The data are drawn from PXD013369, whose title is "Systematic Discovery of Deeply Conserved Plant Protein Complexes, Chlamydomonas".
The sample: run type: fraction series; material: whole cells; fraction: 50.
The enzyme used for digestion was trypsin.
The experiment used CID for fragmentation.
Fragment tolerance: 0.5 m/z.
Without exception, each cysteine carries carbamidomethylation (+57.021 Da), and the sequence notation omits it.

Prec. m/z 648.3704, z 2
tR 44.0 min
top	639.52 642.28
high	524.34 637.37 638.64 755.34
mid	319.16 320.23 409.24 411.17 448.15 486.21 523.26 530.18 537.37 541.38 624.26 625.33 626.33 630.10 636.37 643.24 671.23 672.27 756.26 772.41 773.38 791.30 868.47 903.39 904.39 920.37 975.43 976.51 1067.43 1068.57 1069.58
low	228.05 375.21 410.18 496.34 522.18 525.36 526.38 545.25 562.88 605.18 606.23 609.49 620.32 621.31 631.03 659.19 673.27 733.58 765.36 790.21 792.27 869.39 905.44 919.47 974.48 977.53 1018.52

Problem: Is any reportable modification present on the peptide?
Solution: No modification to report.

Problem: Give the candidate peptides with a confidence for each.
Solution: QVSLLLPPESGR, 99%

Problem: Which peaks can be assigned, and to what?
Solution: y3 319.16 | y4 448.15 | y5 545.25 | y6 642.28 | y7 755.34 | y8 868.47 | y10 1068.57 | b2 228.05 | b5 541.38 | b9 977.53 | y6-H2O 624.26 | b4-NH3 411.17 | b5-H2O 523.26 | b5-NH3 524.34 | b6-H2O 636.37 | b6-NH3 637.37 | precursor-H2O++ 639.52 | b5-NH3 iso1 525.36 | y6 iso1 643.24 | y7 iso1 756.26 | y8 iso1 869.39 | y10 iso1 1069.58

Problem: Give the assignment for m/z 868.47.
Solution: m/z 868.47 is y8: the last 8 residues (LLPPESGR), charge 1+.